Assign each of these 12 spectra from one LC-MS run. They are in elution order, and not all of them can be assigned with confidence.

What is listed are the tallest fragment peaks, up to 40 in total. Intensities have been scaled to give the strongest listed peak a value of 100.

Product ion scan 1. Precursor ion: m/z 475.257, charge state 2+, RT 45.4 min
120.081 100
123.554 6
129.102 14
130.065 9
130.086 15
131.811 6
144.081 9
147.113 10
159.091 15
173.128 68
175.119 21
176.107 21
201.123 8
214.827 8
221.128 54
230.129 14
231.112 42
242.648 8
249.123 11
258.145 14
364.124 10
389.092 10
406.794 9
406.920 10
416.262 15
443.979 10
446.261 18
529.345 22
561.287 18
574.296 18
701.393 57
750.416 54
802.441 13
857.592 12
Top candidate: FTGDLGLAR (85%)
Fragment annotation: {"imm. F": 120.081, "y1": 175.119, "a2": 221.128, "b2-H2O": 231.112, "b2": 249.123, "y4": 416.262, "y5": 529.345, "y7": 701.393, "y8": 802.441}

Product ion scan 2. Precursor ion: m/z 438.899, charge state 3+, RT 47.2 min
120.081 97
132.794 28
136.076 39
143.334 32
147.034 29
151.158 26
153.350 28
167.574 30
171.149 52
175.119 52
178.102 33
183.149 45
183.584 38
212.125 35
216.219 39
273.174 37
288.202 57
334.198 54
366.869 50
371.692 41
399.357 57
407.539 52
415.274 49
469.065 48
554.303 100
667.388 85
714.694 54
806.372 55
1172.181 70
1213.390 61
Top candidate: NGTEFVLHELR (80%)
Fragment annotation: {"imm. F": 120.081, "y1": 175.119, "y2": 288.202, "y5++": 334.198, "y4": 554.303, "y5": 667.388}

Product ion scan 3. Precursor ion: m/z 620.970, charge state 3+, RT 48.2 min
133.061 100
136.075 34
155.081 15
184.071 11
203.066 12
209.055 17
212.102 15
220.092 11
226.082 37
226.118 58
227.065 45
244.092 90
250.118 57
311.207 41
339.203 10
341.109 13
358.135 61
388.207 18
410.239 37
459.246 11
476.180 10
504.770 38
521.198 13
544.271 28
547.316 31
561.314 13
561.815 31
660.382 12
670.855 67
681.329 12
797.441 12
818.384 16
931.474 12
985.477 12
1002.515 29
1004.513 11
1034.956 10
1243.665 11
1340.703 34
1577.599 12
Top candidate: unidentified

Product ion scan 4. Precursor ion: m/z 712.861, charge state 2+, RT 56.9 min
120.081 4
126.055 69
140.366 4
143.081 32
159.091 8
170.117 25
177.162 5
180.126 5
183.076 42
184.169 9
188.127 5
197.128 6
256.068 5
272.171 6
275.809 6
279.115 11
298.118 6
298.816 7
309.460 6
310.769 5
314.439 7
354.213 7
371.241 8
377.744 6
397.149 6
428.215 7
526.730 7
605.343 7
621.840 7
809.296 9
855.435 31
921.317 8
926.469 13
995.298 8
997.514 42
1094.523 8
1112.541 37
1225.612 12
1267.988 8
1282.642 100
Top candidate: no confident match

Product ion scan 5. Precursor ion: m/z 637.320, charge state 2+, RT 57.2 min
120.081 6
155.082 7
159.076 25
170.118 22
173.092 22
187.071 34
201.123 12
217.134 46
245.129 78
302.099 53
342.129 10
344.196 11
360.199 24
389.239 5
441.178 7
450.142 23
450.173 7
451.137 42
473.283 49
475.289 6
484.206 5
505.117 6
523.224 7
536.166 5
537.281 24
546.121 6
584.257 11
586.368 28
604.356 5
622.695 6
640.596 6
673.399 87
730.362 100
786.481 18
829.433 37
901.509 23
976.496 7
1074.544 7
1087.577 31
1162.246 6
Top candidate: AEPFVPEDLEK (90%)
Fragment annotation: {"imm. F": 120.081, "a2": 173.092, "int. PED": 342.129, "int. PFV": 344.196, "y3": 389.239, "y9++": 537.281, "int. PEDLE": 584.257, "y6": 730.362, "y7": 829.433, "y8": 976.496}

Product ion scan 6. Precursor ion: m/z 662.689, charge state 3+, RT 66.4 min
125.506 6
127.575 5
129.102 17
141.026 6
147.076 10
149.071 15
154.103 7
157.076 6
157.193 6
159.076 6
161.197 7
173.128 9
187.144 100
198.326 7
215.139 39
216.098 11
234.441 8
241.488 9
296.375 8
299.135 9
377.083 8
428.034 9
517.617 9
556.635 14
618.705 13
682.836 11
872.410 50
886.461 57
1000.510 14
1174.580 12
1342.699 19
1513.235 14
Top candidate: TLSQTIASALKPEVDAEGR (60%)
Fragment annotation: {"int. AS": 159.076, "a2": 187.144, "b2": 215.139, "int. SQ": 216.098, "y8": 872.410, "y17++": 886.461, "y9": 1000.510, "y13": 1342.699}

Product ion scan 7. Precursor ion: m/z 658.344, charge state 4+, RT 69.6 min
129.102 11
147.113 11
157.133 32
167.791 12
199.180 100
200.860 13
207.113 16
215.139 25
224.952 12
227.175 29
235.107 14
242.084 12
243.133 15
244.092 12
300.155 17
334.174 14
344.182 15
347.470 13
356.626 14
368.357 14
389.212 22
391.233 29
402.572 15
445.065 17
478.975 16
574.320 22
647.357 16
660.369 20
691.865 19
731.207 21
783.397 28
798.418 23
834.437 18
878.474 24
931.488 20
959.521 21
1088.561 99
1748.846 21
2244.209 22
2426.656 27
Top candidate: no confident match

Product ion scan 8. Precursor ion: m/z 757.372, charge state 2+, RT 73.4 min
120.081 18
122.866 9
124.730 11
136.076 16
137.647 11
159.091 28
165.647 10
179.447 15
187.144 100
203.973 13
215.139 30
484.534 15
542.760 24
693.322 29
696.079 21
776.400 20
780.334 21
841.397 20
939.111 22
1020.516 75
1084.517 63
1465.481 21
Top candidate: TLTNPFFIEM[+15.9949]ER (75%)
Fragment annotation: {"imm. F": 120.081, "a2": 187.144, "b2": 215.139, "y8++": 542.760, "y5": 693.322, "y8-CH4SO": 1020.516, "y8": 1084.517}

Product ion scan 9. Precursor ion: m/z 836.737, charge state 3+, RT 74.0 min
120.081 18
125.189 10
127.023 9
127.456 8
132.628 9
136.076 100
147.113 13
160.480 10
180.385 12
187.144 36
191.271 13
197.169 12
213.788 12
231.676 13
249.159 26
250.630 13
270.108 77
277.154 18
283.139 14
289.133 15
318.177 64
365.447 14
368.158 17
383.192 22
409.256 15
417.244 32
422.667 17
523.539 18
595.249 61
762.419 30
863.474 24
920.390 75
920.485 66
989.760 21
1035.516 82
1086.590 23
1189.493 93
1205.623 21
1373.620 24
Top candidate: no reliable match
A peptide near this m/z would explain some peaks: YDSVHGNFPGDIAVDGTTMIVNGK, 3+, precursor 836.40. Ions: y1 147.113, y3 318.177, y4 417.244, y7 762.419, b8 920.390, y9 920.485, y10 1035.516, b11 1189.493, y12 1205.623, b13 1373.620

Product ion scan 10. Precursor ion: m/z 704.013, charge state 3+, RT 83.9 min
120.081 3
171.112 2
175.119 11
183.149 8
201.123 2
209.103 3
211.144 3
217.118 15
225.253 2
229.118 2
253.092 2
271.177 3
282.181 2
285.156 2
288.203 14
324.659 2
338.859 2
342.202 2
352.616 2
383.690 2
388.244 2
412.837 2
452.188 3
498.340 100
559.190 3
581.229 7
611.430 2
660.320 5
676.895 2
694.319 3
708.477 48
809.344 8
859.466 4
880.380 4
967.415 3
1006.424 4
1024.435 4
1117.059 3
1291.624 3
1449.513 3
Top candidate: unassigned

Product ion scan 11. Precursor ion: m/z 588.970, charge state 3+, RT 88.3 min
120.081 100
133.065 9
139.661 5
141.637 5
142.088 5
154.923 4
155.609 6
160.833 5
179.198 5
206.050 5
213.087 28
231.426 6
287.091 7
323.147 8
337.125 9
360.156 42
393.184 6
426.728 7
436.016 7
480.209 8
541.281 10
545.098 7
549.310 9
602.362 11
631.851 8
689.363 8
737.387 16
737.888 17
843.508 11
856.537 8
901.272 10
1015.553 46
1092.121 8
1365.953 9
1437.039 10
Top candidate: GSFPDFVGDLQDALRK (90%)
Fragment annotation: {"imm. F": 120.081, "int. PD": 213.087, "int. FPD": 360.156, "y10-NH3++": 549.310, "y5": 602.362, "y13++": 737.387, "y13++ isotope": 737.888, "y7": 843.508, "y9": 1015.553}

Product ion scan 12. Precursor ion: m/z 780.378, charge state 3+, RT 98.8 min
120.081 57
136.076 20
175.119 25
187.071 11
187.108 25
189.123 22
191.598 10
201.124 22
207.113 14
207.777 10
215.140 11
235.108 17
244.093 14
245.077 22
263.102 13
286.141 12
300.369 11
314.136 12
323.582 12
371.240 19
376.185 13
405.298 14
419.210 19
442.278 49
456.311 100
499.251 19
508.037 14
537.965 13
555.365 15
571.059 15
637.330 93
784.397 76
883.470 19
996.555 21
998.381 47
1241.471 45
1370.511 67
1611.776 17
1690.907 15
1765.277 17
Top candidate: FDLSEDFSTETALVFGELYR (90%)
Fragment annotation: {"imm. F": 120.081, "imm. Y": 136.076, "y1": 175.119, "a2": 235.108, "b2": 263.102, "b3": 376.185, "y5": 637.330, "y6": 784.397, "y7": 883.470, "y8": 996.555}

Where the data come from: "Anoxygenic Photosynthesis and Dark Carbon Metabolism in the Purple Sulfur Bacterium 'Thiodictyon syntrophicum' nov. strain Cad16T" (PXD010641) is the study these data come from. Species of origin: Candidatus Thiodictyon syntrophicum str. Cad16. Experimental condition: strain: Cad16T; genome: GCA_002813775.1; material: cells from in situ dialysis bag culture; medium: autotrophic Pfennig's medium II; setting: Lake Cadagno chemocline, in situ. Proteins were digested with trypsin. The spectra come from Q Exactive, and fragmentation was by HCD.